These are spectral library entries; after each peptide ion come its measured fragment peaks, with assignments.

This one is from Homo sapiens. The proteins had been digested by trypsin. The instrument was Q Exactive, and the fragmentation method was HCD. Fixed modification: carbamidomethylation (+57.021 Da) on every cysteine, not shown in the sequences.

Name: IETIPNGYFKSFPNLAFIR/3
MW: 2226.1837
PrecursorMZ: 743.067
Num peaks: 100
167.08 4
169.13 3
172.07 1 internal NG
173.13 6
175.12 13 y1
184.11 4 internal PN-CO
187.14 17
195.08 5
197.13 3
201.12 3
212.10 23 internal PN
213.09 12 internal ET-H2O
215.14 42 a2
231.10 5 internal ET
243.13 66 b2
243.16 2
251.11 3
261.12 3
269.12 28 internal PNG
270.18 3
276.17 11 internal FK
280.17 4
283.14 1
288.20 4 y2
298.18 3
300.15 8
307.14 2
317.12 2
325.19 5 internal IPN
326.13 2
326.17 64 b3-H2O
335.14 9 internal NGY
339.20 2
342.16 1
344.18 40 b3
345.12 2
386.18 6
387.16 20
396.22 4 internal PNLA
404.19 29
408.19 2
411.26 10
415.16 8
429.27 3
432.19 19 internal PNGY
435.27 8 y3
439.25 4 b4-H2O
482.20 3 internal NGYF
494.26 14
506.31 12 y4
534.23 7
543.29 4 internal PNLAF
551.26 11
562.23 8
579.25 9 internal PNGYF
596.84 2 y10²⁺
597.35 3
619.39 9 y5
641.33 5
670.38 1 y11²⁺
690.32 2
707.35 10 internal PNGYFK
716.40 4 y6-NH3
733.44 8 y6
758.35 5
780.42 4 y13²⁺
794.39 4
813.46 4 y7-NH3
820.42 2
830.49 98 y7
837.44 3 y14²⁺
837.94 4 y14²⁺ 13C
876.96 4 y15-H2O²⁺
877.45 5 y15-NH3²⁺
885.97 24 y15²⁺
886.47 29 y15²⁺ 13C
901.44 11
923.43 2
924.43 3
941.45 9
942.47 4
943.00 3
960.53 1 y8-NH3
977.56 50 y8
1014.53 3
1046.57 4 y9-H2O
1047.57 5 y9-H2O 13C
1064.59 100 y9
1065.36 1
1175.65 3 y10-NH3
1176.66 4 y10-NH3 13C
1192.68 39 y10
1322.72 2 y11-NH3
1339.75 38 y11
1502.82 6 y12
1559.83 10 y13
1657.87 1
1673.90 3
1674.89 4
1770.95 6
Certainty: 99%

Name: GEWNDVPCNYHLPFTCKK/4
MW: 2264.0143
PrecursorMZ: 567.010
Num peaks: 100
159.08 18 a2
159.09 84 W immonium
170.06 21
175.12 9
183.15 9
184.07 5
187.07 13 b2
187.09 9
187.11 11
198.12 5
199.18 11
201.12 5
202.08 6
211.14 5
214.10 5
217.13 7
223.16 4
226.12 4
227.18 5
230.08 19
230.10 6
237.13 5
245.13 5
251.15 7
258.09 15
262.09 10
271.12 5
272.11 4
275.08 5
275.21 8 y2
281.12 4
284.10 18
289.13 16
301.13 11
312.12 4
322.63 14
329.15 7 internal NDV
335.70 7
336.63 14
346.18 5 internal PFT
372.13 17 internal PCN
373.15 4 b3
381.12 5
382.10 12
390.18 5 internal TCK
390.71 9 y6²⁺
399.13 25
415.17 5 internal NYH
416.15 19 internal WND
435.23 15 y3
438.14 4 internal CNY
453.18 4
470.20 5
488.20 4
506.21 8 internal PFTC
507.20 15
528.26 5 internal NYHL
531.27 5
535.19 18 internal PCNY
536.28 21 y4
584.21 4 b5-H2O
585.20 4 b5-NH3
602.22 10 b5
618.30 11
634.30 19 internal PFTCK
640.40 4
644.26 21
645.36 7
652.31 6
653.30 6
670.33 8
672.25 40 internal PCNYH
683.36 12 y5
688.28 8
694.33 5
704.40 7
733.38 5
734.35 8 y11²⁺
739.35 4
757.34 16
758.46 8
762.40 10 y6-H2O
774.36 6 y12-NH3²⁺
780.41 100 y6
782.87 29 y12²⁺
785.34 37 internal PCNYHL
804.39 4
818.46 4
832.41 4 y13²⁺
884.42 5
893.49 24 y7
902.42 5
905.43 11
906.42 8
907.48 8
949.48 4
1029.46 5
1030.55 15 y8
1193.60 7 y9
1307.66 5 y10
Certainty: 99%

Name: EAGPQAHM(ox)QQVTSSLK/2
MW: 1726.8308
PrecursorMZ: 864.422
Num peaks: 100
126.05 11
127.09 23
129.10 61 y1-H2O
130.09 47 y1-NH3
138.05 26
147.11 76 y1
155.08 31
168.06 7
171.08 34
172.11 13
173.09 24 a2
175.12 8
183.08 27 b2-H2O
204.09 10
212.10 9
226.12 80 internal AGP
242.15 9
258.11 9 b3
260.20 57 y2
283.14 57 internal GPQ
299.17 13
347.23 52 y3
354.18 52 internal AGPQ
425.21 12
429.24 9
434.21 8 internal PQAH
434.26 70 y4
447.20 9
463.24 8
465.21 40 b5-H2O
483.22 31 b5
491.23 26
506.33 23
519.23 8
535.31 100 y5
536.25 46 b6-H2O
538.74 9 b10-H2O²⁺
554.25 22 b6
555.80 13
597.28 8 b11²⁺
634.38 24 y6
645.31 29
647.33 11
655.34 14
655.84 68
656.34 87
663.32 32 a7
673.30 42 b7-H2O
676.32 9
683.39 8
691.31 47 b7
703.87 37
732.38 45 y14-CH4SO²⁺
741.86 11
742.36 24
756.34 12
762.43 28 y7
764.38 28 y14²⁺
774.35 14 b8-CH4SO
814.91 12
815.40 26
823.42 40
829.38 10
830.40 9
832.42 42 prec-CH4SO²⁺
846.88 10
855.41 14 prec-H2O²⁺
873.46 13 y8-NH3
884.40 14
890.49 29 y8
892.49 13
902.42 10
905.60 10
923.44 9
965.45 8
972.50 10
973.53 81 y9-CH4SO
983.48 12
1012.47 27
1014.43 30
1030.47 22 b10-CH4SO
1037.52 32 y9
1062.55 12
1076.46 29 b10-H2O
1093.58 9
1094.47 9 b10
1095.47 10 b10 13C
1110.60 88 y10-CH4SO
1111.58 49
1112.56 9
1129.55 25
1174.58 12 y10
1175.57 14
1181.63 56 y11-CH4SO
1184.55 10
1194.56 9
1239.53 8
1245.63 12 y11
1246.61 10
1368.61 9
Certainty: 99%

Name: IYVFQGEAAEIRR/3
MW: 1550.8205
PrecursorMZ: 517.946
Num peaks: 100
110.07 14
114.06 62
115.05 5
120.08 55 F immonium
127.09 6
128.07 3
129.10 63
130.05 3
130.06 8
130.09 11
136.08 100 Y immonium
143.12 6
145.10 3
147.11 17
157.06 10
157.10 6
157.13 8
158.09 7 y1-NH3
159.09 12
165.10 7
167.08 3
169.13 6
171.15 23
175.07 7
175.12 37 y1
183.11 3
197.13 3
199.14 6
201.12 7
203.07 6
213.09 7
215.14 6
219.15 13
229.12 3
235.14 15
243.13 4
244.16 3
247.14 3
249.16 56 a2
260.20 6
263.14 6
270.11 3
276.13 8
276.17 8
277.15 28 b2
288.20 5
299.06 18
299.14 3
333.16 3 internal FQG
336.60 45
357.25 4
358.21 6 y6²⁺
372.59 11
404.10 6
414.11 3
428.11 3
428.26 3
430.12 18
437.11 6
444.30 7 y3
451.25 11 y8²⁺
452.23 7
454.27 3
458.30 3
502.10 15
506.27 3 y9-H2O²⁺
506.76 9 y9-NH3²⁺
515.28 15 y9²⁺
528.29 6
556.32 3 y4-NH3
569.34 9
571.28 8
588.81 44 y10²⁺
601.15 11
624.26 6
627.35 8 y5-NH3
629.15 16
631.15 6
632.32 3
638.34 52 y11²⁺
652.32 3
672.19 27
695.38 10
698.40 11 y6-NH3
715.42 3 y6
719.87 23 y12²⁺
726.16 7
727.37 8
744.17 80
776.40 3
807.40 3
808.47 10
841.45 3
873.22 8
884.46 18 y8-NH3
901.48 12 y8
914.48 10
915.48 15
995.49 3
1012.51 7 y9-NH3
Certainty: 99%